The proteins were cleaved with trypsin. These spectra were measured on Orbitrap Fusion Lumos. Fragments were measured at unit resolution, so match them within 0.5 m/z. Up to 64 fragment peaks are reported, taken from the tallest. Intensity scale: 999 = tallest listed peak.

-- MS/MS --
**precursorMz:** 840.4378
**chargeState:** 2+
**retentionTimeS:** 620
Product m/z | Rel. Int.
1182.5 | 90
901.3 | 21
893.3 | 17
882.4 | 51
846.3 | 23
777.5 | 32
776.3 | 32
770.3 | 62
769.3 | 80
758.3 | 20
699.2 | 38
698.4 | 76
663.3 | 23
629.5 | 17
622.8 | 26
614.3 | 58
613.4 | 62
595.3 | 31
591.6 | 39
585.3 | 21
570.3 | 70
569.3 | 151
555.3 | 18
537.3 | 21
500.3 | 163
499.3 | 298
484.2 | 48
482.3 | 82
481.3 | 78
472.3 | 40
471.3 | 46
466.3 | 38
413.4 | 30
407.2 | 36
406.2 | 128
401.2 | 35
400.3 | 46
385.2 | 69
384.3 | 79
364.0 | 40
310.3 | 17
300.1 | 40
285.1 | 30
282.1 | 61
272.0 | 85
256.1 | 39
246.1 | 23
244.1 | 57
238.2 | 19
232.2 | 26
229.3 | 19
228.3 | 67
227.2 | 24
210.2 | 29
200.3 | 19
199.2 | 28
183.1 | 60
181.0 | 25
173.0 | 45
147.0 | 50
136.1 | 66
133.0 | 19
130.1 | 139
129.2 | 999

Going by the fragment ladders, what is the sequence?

Converting the precursor at m/z 840.4378 (2+) to neutral mass gives 1678.861 Da.

y ladder, read from the C-terminal end, beginning with water plus a proton (19.018):
y1 147.0: +128.0 = K/Q
y2 246.1: +99.1 = V
y3 406.2: +160.1 = C(+57.02)
y4 569.3: +163.1 = Y
y5 698.4: +129.1 = E
y6 769.3: +70.9 = A
y7 882.4: +113.1 = L/I
MH+ - last y ion: 797.5 = an unread stretch

We read the b series from the N-terminus, starting from a proton (1.007):
b2 173.0: +172.0 = maybe A + T, or D + G; order not shown
b3 272.0: +99.0 = V
b4 400.3: +128.3 = K/Q
b5 499.3: +99.0 = V

Given the precursor mass, the b ion at 499.3 and the y ion at 882.4 break bonds that are 299.2 apart: maybe L/I + W; order not shown

The steps fix (172.0 Da)V(K/Q)V(299.2 Da)LAEYC(+57.02)V(K/Q), where a mass stands for residues that they leave open. Read L as L or I.

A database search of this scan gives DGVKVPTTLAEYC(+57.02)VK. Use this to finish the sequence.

DG accounts for the 172.0 gap (calc. 172.048).
PTT accounts for the 299.2 gap (calc. 299.148).
Whole peptide: calculated 1678.860 Da, measured 1678.861.

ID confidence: high, 99%
Peaks accounted for:
  147.0 y1
  246.1 y2
  406.2 y3
  569.3 y4
  698.4 y5
  769.3 y6
  882.4 y7
  173.0 b2
  272.0 b3
  400.3 b4
  499.3 b5
  129.2 y1-H2O
  481.3 b5-H2O
  482.3 b5-NH3
  244.1 a3
  471.3 a5
  136.1 Imm-Y
  407.2 y3 13C
  570.3 y4 13C